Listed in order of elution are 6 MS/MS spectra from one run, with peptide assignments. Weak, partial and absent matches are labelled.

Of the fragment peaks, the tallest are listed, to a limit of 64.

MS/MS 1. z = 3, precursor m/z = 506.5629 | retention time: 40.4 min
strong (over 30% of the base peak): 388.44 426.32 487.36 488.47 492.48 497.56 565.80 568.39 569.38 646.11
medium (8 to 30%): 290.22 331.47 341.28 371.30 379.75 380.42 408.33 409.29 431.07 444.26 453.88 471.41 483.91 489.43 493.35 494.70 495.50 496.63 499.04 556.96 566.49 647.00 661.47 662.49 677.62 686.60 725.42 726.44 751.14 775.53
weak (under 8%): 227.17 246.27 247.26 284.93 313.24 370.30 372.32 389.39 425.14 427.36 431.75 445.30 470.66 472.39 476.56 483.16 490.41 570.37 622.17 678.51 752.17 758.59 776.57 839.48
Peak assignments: 331.47 = y5^2, 370.30 = b3-H2O, 371.30 = b3-NH3, 388.44 = y6^2, 431.07 = y10^3, 565.80 = y9^2, 622.17 = b10^2, 646.11 = y10^2, 661.47 = y5, 662.49 = y5+i, 677.62 = b11-H2O^2, 686.60 = b11^2 or y11-H2O^2, 725.42 = b6-H2O, 726.44 = b6-H2O+i, 775.53 = y6, 776.57 = y6+i, 839.48 = b7-H2O
Ranked matches:
#1 QVC(+57.02)EPENPC(+57.02)KD(+14.02)K [25%]
#2 QVC(+57.02)EPENPC(+57.02)K(+14.02)DK [10%]
#3 another sequence or form [65%]
The peaks do not settle the modification site.

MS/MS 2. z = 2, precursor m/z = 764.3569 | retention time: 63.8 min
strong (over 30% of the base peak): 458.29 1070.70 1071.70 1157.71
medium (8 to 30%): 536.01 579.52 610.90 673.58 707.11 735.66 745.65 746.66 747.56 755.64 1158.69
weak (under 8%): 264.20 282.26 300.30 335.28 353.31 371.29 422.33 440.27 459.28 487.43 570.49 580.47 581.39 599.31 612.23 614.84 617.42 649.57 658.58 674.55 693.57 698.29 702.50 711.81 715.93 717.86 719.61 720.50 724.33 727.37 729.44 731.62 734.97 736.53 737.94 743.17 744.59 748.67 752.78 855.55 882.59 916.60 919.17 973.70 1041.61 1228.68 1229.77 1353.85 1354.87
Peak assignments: 282.26 = b3-H2O, 300.30 = b3, 353.31 = b4-H2O, 371.29 = b4, 440.27 = b5-H2O, 458.29 = b5, 459.28 = b5+i, 487.43 = y4, 536.01 = y10^2, 579.52 = y11^2, 658.58 = y13^2, 673.58 = y6, 674.55 = y6+i, 707.11 = y14^2, 744.59 = y7, 755.64 = parent-H2O^2, 855.55 = b9, 916.60 = y8, 973.70 = y9, 1041.61 = b11, 1070.70 = y10, 1071.70 = y10+i, 1157.71 = y11, 1158.69 = y11+i, 1228.68 = y12, 1229.77 = y12+i, 1353.85 = b14, 1354.87 = b14+i
Ranked matches:
#1 DPSASPGD(+57.02)AGEQAIR [70%]
#2 another sequence or form [30%]

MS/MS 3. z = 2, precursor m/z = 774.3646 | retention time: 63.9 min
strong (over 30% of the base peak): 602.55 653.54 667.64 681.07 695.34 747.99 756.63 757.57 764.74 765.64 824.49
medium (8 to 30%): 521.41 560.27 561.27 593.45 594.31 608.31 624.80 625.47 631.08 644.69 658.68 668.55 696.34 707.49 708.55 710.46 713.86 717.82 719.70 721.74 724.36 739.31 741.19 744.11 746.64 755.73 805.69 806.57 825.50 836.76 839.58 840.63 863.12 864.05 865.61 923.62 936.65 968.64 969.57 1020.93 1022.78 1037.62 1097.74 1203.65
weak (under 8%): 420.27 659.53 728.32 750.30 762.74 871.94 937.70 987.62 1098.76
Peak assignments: 420.27 = y4, 521.41 = y5, 608.31 = b6-NH3, 625.47 = b6, 653.54 = y12^2, 707.49 = b7-NH3, 708.55 = b7-NH3+i, 724.36 = b7, 824.49 = y7, 825.50 = y7+i, 923.62 = y8, 1037.62 = y9
Ranked matches:
#1 LEGPNNVE(+14.02)C(+57.02)TTSGR [85%]
#2 another sequence or form [15%]

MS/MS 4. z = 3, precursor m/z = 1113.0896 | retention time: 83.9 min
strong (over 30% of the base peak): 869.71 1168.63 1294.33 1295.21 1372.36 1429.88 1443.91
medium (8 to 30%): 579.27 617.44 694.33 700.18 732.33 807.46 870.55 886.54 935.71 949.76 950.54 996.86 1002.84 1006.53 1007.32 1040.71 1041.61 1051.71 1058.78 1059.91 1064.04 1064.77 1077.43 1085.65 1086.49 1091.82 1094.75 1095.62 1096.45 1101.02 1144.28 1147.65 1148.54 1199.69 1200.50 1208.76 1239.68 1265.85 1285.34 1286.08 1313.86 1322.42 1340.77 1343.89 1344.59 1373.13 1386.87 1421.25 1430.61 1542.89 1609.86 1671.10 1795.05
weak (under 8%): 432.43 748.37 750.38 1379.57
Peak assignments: 579.27 = y5, 694.33 = y6, 732.33 = b7-H2O, 750.38 = b7, 807.46 = y7 or b8, 869.71 = y15^2, 949.76 = y16^2, 1002.84 = y26^3, 1064.77 = y18^2, 1144.28 = b20^2 or y19^2, 1147.65 = y10, 1148.54 = y10+i, 1199.69 = y20-H2O^2, 1208.76 = y20^2, 1265.85 = y21^2 or b22^2, 1294.33 = y22^2, 1322.42 = b23^2, 1343.89 = y23^2, 1372.36 = y24^2, 1429.88 = y25^2
Ranked matches:
#1 DTDM(+15.99)DGVGDQC(+57.02)DNC(+57.02)PLEHN(+0.98)PDQLDSDSDR [55%]
#2 DTDM(+15.99)DGVGDQC(+57.02)DNC(+57.02)PLEHNPDQ(+0.98)LDSDSDR [20%]
#3 DTDM(+15.99)DGVGDQ(+0.98)C(+57.02)DNC(+57.02)PLEHNPDQLDSDSDR [10%]
#4 DTDM(+15.99)DGVGDQC(+57.02)DN(+0.98)C(+57.02)PLEHNPDQLDSDSDR [5%]
The peaks do not settle the modification site.

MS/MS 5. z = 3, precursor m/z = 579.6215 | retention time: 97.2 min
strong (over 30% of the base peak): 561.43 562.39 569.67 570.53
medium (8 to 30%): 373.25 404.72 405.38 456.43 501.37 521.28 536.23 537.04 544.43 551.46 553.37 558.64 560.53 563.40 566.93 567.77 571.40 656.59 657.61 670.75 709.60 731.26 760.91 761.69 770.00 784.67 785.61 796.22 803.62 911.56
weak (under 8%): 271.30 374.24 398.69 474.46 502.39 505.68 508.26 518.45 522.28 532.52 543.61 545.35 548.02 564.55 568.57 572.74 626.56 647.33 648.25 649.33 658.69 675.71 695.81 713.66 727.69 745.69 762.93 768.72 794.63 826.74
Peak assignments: 404.72 = b8-H2O^2, 456.43 = y7^2, 505.68 = y8^2, 521.28 = y4, 649.33 = y5, 695.81 = b12^2, 770.00 = y13^2, 796.22 = y6 or b14^2, 911.56 = y7
Ranked matches:
#1 VVIEGQTVDFQC(+71.04)EAK [40%]
#2 another sequence or form [60%]

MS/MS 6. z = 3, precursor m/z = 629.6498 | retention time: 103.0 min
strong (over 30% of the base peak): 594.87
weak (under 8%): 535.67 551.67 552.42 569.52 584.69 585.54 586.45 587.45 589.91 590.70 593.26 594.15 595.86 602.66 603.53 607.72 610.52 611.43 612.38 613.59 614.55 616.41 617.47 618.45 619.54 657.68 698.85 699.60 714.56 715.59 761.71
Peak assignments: none made
Ranked matches: no peptide assigned

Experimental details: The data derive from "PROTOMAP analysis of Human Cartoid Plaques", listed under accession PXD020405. Sample from Homo sapiens. The sample: material: carotid atherosclerotic plaque tissue; clinical group: carotid atherosclerosis; method: SDS-PAGE in-gel tryptic digest, label-free LC-MS/MS; fraction: gel band 3. Digestion: trypsin. Fragmentation = CID. Fragments were measured at unit resolution, so match them within 0.5 m/z.